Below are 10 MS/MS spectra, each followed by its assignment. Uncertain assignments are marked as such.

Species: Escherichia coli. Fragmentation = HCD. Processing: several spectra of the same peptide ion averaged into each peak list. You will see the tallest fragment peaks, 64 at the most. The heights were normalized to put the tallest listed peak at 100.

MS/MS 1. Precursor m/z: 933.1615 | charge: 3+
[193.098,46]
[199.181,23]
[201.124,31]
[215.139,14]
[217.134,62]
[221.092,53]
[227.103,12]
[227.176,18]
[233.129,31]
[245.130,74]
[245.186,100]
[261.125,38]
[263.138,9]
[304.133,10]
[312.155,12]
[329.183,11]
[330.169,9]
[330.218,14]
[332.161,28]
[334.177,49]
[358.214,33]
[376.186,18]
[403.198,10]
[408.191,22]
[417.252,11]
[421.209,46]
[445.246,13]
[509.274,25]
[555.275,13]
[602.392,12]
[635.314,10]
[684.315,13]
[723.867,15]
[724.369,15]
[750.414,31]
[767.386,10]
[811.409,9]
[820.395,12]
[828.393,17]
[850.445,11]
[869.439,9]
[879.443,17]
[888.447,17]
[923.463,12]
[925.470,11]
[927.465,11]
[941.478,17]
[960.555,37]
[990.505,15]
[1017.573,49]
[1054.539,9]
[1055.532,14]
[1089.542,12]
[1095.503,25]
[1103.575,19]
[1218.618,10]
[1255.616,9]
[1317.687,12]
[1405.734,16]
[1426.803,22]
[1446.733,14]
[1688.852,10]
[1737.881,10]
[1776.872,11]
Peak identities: 245.186 -> y2; 602.392 -> y5; 221.092 -> b2; 334.177 -> b3; 421.209 -> b4; 828.393 -> b7; 941.478 -> b8; 1737.881 -> b16; 869.439 -> b16^2; 990.505 -> b18^2; 227.176 -> y2-18; 403.198 -> b4-18; 923.463 -> b8-18; 1089.542 -> b20-18^2; 193.098 -> a2; 312.155 -> int LES-18; 329.183 -> int TGAV; 330.169 -> int LES; 332.161 -> int SPF; 358.214 -> int PFI; 408.191 -> int PYF; 445.246 -> int SPFI; 555.275 -> int PETGAV; 635.314 -> int PYFIN
First choice: GYLSPYFINKPETGAVELESPFILL
Reliability: probable

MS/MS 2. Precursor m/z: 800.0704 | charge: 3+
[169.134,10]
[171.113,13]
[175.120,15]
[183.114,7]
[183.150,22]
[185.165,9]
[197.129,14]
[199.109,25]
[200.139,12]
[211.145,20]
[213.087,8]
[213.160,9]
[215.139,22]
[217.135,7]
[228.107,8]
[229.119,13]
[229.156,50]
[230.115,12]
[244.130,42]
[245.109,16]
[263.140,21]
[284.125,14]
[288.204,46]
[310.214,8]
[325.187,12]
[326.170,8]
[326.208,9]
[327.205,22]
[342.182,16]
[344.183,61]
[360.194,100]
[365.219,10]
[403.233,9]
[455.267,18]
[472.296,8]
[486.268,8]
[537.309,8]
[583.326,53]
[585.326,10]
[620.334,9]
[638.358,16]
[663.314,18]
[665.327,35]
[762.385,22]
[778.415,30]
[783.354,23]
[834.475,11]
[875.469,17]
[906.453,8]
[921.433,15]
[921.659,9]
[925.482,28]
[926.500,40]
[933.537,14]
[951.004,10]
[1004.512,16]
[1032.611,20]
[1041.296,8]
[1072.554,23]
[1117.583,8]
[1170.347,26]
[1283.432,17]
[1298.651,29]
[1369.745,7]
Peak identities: 175.120 -> y1; 288.204 -> y2; 403.233 -> y3; 665.327 -> y5; 778.415 -> y6; 925.482 -> y7; 1072.554 -> y8; 1298.651 -> y10; 171.113 -> b2
First choice: GIADTVLFGPEPEFFLFDDIR
Reliability: secure

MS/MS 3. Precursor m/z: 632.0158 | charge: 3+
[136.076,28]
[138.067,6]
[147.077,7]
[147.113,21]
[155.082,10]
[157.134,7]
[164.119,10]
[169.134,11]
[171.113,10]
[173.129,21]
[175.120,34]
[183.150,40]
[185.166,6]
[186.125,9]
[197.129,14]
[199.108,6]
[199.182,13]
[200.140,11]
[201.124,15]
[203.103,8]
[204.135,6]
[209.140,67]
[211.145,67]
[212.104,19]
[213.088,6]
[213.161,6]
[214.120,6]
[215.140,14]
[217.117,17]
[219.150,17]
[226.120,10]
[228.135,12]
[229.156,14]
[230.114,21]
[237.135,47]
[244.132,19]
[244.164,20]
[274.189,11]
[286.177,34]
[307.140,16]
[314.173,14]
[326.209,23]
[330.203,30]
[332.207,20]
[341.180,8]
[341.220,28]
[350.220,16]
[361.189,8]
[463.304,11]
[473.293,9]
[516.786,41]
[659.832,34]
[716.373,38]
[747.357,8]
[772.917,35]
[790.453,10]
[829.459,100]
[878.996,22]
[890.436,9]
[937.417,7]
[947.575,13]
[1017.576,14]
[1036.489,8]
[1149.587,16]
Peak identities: 175.120 -> y1; 516.786 -> y9^2; 659.832 -> y13^2; 716.373 -> y14^2; 772.917 -> y15^2; 829.459 -> y16^2; 878.996 -> y17^2; 237.135 -> b2; 350.220 -> b3; 463.304 -> b4; 244.132 -> y4-17^2; 332.207 -> b3-18; 209.140 -> a2; 228.135 -> int IGG; 341.220 -> int IIGG
First choice: HVLIIGGGDGAMLREVTR
Reliability: probable

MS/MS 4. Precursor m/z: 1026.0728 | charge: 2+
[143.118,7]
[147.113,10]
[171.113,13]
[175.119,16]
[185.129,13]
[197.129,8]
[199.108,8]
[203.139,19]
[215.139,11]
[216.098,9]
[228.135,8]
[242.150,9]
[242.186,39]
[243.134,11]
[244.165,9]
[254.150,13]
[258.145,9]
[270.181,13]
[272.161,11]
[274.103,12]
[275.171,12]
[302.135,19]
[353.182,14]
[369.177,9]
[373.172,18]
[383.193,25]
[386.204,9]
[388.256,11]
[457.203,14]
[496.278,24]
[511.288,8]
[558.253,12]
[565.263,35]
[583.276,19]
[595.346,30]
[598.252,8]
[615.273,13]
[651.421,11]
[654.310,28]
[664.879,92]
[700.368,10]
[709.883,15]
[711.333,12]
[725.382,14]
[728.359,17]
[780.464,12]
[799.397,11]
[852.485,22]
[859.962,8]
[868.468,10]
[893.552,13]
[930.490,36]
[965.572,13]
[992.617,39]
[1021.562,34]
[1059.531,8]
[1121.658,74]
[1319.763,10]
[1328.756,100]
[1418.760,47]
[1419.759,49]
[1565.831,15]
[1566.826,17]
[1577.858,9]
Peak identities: 203.139 -> y2; 930.490 -> y10; 1059.531 -> y11; 270.181 -> b3; 651.421 -> b7; 780.464 -> b8; 893.552 -> b9; 992.617 -> b10; 1121.658 -> b11; 1319.763 -> b13; 1577.858 -> b16; 868.468 -> b18^2; 185.129 -> y2-18; 859.962 -> b18-17^2; 242.186 -> a3; 242.150 -> int GIA; 254.150 -> int PGV; 272.161 -> int TGI; 383.193 -> int PGVE; 386.204 -> int NTGI; 457.203 -> int PTSGN; 496.278 -> int PGVEL; 558.253 -> int PTSGNT; 595.346 -> int PGVELV
First choice: GVLKPGVELVEPTSGNTGIAL
Reliability: secure

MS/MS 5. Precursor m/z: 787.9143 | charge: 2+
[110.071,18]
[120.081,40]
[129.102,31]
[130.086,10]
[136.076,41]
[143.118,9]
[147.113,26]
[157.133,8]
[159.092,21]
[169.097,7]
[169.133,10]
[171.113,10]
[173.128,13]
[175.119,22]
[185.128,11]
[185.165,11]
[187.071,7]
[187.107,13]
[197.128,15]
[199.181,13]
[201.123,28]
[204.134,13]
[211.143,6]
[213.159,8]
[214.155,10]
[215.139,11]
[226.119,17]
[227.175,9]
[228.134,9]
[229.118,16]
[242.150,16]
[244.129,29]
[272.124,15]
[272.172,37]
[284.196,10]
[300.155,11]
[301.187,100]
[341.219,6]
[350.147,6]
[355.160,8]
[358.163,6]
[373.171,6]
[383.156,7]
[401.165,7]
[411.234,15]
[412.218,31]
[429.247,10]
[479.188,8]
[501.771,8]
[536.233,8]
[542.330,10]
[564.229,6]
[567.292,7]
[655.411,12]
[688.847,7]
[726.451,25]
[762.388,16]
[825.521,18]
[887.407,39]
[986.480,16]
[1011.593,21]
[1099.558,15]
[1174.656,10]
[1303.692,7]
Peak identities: 147.113 -> y1; 204.134 -> y2; 301.187 -> y3; 429.247 -> y4; 542.330 -> y5; 655.411 -> y6; 726.451 -> y7; 825.521 -> y8; 1011.593 -> y9; 1174.656 -> y10; 1303.692 -> y11; 272.124 -> b3; 401.165 -> b4; 564.229 -> b5; 129.102 -> y1-18; 130.086 -> y1-17; 187.107 -> y2-17; 411.234 -> y4-18; 412.218 -> y4-17; 383.156 -> b4-18; 244.129 -> a3; 373.171 -> a4; 536.233 -> a5; 143.118 -> int VA-28; 157.133 -> int AL-28; 171.113 -> int VA; 185.128 -> int AL; 199.181 -> int LI-28; 201.123 -> int VE-28; 214.155 -> int IQ-28; 226.119 -> int QP; 227.175 -> int LI; 229.118 -> int VE; 242.150 -> int IQ; 284.196 -> int VAL; 350.147 -> int YW; 479.188 -> int EYW; 136.076 -> imm. Y; 159.092 -> imm. W
First choice: GN(deam)VEYWVALIQPGK
Reliability: secure

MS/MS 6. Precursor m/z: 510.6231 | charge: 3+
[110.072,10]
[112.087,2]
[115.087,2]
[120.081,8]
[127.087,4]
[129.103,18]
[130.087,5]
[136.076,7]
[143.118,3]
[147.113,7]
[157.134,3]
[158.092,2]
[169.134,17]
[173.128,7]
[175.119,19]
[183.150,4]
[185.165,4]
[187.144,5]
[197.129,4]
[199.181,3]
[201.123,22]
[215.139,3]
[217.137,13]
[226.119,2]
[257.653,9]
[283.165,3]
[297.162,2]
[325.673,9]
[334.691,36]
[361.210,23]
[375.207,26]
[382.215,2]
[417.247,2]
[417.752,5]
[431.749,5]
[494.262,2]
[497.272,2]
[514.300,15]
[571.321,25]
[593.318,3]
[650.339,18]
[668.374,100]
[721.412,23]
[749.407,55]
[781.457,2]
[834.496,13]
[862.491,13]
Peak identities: 175.119 -> y1; 417.247 -> y3; 514.300 -> y4; 257.653 -> y4^2; 571.321 -> y5; 668.374 -> y6; 334.691 -> y6^2; 781.457 -> y7; 593.318 -> b5; 297.162 -> b5^2; 650.339 -> b6; 325.673 -> b6^2; 749.407 -> b7; 375.207 -> b7^2; 862.491 -> b8; 431.749 -> b8^2; 158.092 -> y1-17; 497.272 -> y4-17; 721.412 -> a7; 834.496 -> a8; 494.262 -> int PGPLE; 110.072 -> imm. H; 112.087 -> imm. R-17
First choice: GHREIGVIPGPLER
Reliability: secure

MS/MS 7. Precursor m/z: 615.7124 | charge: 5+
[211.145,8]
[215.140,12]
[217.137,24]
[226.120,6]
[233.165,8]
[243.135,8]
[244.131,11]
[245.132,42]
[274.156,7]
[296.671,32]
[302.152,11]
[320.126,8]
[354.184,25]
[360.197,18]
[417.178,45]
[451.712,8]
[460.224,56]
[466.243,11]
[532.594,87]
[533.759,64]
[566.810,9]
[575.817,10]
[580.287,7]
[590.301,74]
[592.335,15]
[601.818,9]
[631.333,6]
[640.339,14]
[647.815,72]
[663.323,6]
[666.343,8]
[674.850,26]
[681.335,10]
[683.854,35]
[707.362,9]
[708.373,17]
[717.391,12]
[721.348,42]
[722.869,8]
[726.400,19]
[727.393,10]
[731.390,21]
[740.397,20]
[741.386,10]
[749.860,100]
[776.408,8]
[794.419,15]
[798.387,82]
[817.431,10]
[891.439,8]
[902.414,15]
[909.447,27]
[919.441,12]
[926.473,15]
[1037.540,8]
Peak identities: 592.335 -> y4; 296.671 -> y4^2; 707.362 -> y5; 354.184 -> y5^2; 919.441 -> y7; 460.224 -> y7^2; 533.759 -> y8^2; 590.301 -> y9^2; 647.815 -> y10^2; 721.348 -> y11^2; 749.860 -> y12^2; 798.387 -> y13^2; 532.594 -> y13^3; 466.243 -> b5; 580.287 -> b7; 681.335 -> b8; 794.419 -> b9; 909.447 -> b10; 1037.540 -> b11; 575.817 -> b12^2; 640.339 -> b13^2; 683.854 -> b14^2; 740.397 -> b15^2; 817.431 -> b17^2; 902.414 -> y7-17; 451.712 -> y7-17^2; 663.323 -> b8-18; 776.408 -> b9-18; 891.439 -> b10-18; 566.810 -> b12-18^2; 631.333 -> b13-18^2; 674.850 -> b14-18^2; 731.390 -> b15-18^2; 211.145 -> int IP; 215.140 -> int TL; 217.137 -> int FP-28; 243.135 -> int LE; 244.131 -> int DK; 245.132 -> int FP; 302.152 -> int PGF; 320.126 -> int GFD; 417.178 -> int PGFD
First choice: GLGHTGGTLDKLESIPGFDIFPDDNRFR
Reliability: secure

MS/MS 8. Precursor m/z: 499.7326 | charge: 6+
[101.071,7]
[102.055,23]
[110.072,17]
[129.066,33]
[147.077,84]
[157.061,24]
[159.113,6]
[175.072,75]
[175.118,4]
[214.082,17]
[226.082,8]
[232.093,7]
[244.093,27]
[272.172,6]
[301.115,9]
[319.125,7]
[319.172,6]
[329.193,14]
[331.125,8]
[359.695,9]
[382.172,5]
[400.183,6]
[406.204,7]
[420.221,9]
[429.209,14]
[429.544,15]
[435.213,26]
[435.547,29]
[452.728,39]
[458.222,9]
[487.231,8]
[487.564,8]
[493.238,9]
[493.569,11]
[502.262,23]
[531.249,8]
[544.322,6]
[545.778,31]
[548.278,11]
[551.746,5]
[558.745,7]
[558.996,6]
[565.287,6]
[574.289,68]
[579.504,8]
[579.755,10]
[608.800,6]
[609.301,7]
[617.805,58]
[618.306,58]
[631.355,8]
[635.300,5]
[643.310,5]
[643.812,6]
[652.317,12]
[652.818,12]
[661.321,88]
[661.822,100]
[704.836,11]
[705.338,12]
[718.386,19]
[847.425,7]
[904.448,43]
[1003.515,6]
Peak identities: 175.118 -> y1; 319.172 -> y3; 420.221 -> y4; 548.278 -> y5; 531.249 -> y5-17; 101.071 -> imm. Q; 102.055 -> imm. E; 110.072 -> imm. H
First choice: HQTTHGQTGDTTEHGHPSHGQTIQTGSR
Reliability: uncertain

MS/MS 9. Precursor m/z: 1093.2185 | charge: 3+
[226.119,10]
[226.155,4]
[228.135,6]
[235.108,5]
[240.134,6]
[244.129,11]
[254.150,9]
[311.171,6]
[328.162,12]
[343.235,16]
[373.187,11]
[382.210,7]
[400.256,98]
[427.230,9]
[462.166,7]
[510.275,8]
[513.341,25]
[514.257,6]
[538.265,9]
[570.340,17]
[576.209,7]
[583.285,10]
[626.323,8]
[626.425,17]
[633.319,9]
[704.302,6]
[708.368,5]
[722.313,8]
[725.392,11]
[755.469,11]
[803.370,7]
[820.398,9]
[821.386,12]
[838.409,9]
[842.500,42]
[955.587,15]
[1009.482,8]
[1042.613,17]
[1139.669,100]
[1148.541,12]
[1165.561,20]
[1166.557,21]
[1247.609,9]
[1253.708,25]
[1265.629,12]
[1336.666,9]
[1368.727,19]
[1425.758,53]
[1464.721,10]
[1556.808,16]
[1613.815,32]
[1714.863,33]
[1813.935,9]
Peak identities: 343.235 -> y3; 400.256 -> y4; 513.341 -> y5; 626.425 -> y6; 755.469 -> y7; 842.500 -> y8; 955.587 -> y9; 1042.613 -> y10; 1139.669 -> y11; 570.340 -> y11^2; 1253.708 -> y12; 1368.727 -> y13; 1425.758 -> y14; 1556.808 -> y15; 1613.815 -> y16; 1714.863 -> y17; 1813.935 -> y18; 244.129 -> b3; 538.265 -> b5; 838.409 -> b8; 1166.557 -> b12; 1265.629 -> b13; 1336.666 -> b14; 1464.721 -> b15; 226.119 -> b3-18; 373.187 -> b4-18; 722.313 -> b7-17; 820.398 -> b8-18; 821.386 -> b8-17; 1148.541 -> b12-18; 1247.609 -> b13-18; 510.275 -> a5; 228.135 -> int QV; 235.108 -> int SF; 254.150 -> int GPV; 514.257 -> int PSLSE
First choice: GVSFFNSVGGN(deam)VVAQVTGMGDNPSLSELIGPVK
Reliability: probable
Next best: GVSFFN(deam)SVGGNVVAQVTGMGDNPSLSELIGPVK (outside chance)

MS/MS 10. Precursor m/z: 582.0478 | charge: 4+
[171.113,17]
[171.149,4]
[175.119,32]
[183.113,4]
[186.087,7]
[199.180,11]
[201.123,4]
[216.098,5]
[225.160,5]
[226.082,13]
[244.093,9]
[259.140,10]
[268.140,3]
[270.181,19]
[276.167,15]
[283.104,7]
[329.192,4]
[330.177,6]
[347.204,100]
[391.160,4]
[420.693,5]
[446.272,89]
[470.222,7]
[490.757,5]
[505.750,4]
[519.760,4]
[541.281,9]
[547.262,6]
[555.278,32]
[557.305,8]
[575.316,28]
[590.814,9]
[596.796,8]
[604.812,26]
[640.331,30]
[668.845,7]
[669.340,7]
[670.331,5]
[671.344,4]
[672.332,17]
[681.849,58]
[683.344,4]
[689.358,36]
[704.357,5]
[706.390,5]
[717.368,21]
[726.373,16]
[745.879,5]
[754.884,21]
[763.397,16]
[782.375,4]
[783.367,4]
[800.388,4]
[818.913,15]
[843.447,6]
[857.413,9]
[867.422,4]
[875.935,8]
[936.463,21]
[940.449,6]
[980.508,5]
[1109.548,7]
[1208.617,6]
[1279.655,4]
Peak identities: 175.119 -> y1; 276.167 -> y2; 347.204 -> y3; 446.272 -> y4; 575.316 -> y5; 689.358 -> y6; 171.113 -> b2; 270.181 -> b3; 706.390 -> b7; 843.447 -> b8; 980.508 -> b9; 490.757 -> b9^2; 1109.548 -> b10; 555.278 -> b10^2; 1208.617 -> b11; 604.812 -> b11^2; 1279.655 -> b12; 640.331 -> b12^2; 726.373 -> b14^2; 754.884 -> b15^2; 818.913 -> b16^2; 875.935 -> b17^2; 940.449 -> b18^2; 259.140 -> y2-17; 329.192 -> y3-18; 330.177 -> y3-17; 557.305 -> y5-18; 671.344 -> y6-18; 672.332 -> y6-17; 800.388 -> y7-17; 857.413 -> y8-17; 681.849 -> b13-18^2; 717.368 -> b14-18^2; 745.879 -> b15-18^2; 867.422 -> b17-17^2; 186.087 -> int GQ; 216.098 -> int NE-28; 226.082 -> int NE-18; 244.093 -> int NE
First choice: GLVVEAHHHEVATAGQNEVATR
Reliability: secure